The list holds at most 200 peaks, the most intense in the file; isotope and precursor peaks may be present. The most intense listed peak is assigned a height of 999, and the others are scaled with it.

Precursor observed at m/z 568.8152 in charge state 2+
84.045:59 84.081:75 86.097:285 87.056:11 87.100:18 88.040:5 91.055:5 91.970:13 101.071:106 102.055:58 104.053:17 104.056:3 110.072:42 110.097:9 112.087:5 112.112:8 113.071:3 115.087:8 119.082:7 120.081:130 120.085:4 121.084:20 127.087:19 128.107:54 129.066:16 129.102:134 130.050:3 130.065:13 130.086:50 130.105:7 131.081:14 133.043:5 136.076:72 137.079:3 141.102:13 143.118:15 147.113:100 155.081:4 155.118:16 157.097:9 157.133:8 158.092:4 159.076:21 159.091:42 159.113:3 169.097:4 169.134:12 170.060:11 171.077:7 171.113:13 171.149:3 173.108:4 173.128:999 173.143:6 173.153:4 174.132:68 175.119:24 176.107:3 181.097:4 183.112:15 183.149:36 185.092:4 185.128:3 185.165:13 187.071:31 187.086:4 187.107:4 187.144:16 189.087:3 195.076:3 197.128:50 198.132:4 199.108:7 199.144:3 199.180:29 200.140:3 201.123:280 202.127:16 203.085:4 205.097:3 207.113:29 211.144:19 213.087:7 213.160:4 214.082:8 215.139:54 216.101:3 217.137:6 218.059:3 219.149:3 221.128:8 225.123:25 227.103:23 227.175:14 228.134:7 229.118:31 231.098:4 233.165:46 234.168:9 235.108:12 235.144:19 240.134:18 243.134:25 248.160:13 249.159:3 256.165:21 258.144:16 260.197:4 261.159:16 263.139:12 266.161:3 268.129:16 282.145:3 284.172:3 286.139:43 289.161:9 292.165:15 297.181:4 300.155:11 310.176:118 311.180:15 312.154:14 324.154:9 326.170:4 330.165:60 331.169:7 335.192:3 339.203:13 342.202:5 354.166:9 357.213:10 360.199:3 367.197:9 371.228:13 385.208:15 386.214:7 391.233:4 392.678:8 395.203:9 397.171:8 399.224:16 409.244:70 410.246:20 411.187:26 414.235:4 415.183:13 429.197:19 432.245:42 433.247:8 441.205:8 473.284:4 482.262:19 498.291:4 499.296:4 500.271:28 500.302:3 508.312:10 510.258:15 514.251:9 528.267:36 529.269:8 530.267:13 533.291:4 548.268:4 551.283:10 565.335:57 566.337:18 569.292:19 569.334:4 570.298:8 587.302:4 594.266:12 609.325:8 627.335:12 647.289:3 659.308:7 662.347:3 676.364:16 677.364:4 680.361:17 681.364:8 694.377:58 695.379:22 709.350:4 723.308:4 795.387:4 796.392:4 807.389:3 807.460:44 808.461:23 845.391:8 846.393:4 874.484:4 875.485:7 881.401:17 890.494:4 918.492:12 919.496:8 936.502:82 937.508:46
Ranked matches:
1. TVEIEGVVYK (0.99)
Formula: C52H85N11O17; Precursor mass error: +3.0 ppm; Share of listed intensity explained: 66%; Bonds covered: 8 of 9; Measured neutral mass: 1135.616 Da; Stretches of unproven order: T1-V2
Annotation:
a2 173.128
imm. L/I 86.097
b2 201.123
y1-H2O 129.102
y2 310.176
y1 147.113
y8 936.502
imm. K-NH3 84.081
imm. Y 136.076
y3 409.244
a2 isotope 174.132
b3 330.165
imm. E-H2O 84.045
imm. E 102.055
y6 694.377
y5 565.335
internal EI-CO 215.139
y1-NH3 130.086
y8 isotope 937.508
y7 807.460
internal EGV 286.139
internal EG 187.071
internal VE 229.118
internal EI 243.134
internal EI-H2O 225.123
y7 isotope 808.461
y6 isotope 695.379
internal GVV 256.165
internal EG-CO 159.076
y3 isotope 410.246
internal VY-CO 235.144
internal EIEG 429.197
imm. L/I isotope 87.100
y5 isotope 566.337
y6-H2O 676.364
b2 isotope 202.127
internal EGV-H2O 268.129
internal IEGV 399.224
b2-H2O 183.112
internal EGVV 385.208
y2-H2O 292.165
y2 isotope 311.180
b3-H2O 312.154
internal VY 263.139
y8-H2O 918.492
internal IEG 300.155
y4 508.312
internal GV 157.097
y8-H2O isotope 919.496
b3 isotope 331.169
internal EGVV isotope 386.214
internal VEI 342.202
y3-H2O 391.233
y6-H2O isotope 677.364
internal VV-CO 171.149
internal VV 199.144
imm. Y isotope 137.079
internal IEG-H2O 282.145

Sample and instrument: The protease used was trypsin. MS/MS on Q Exactive, fragmentation by HCD.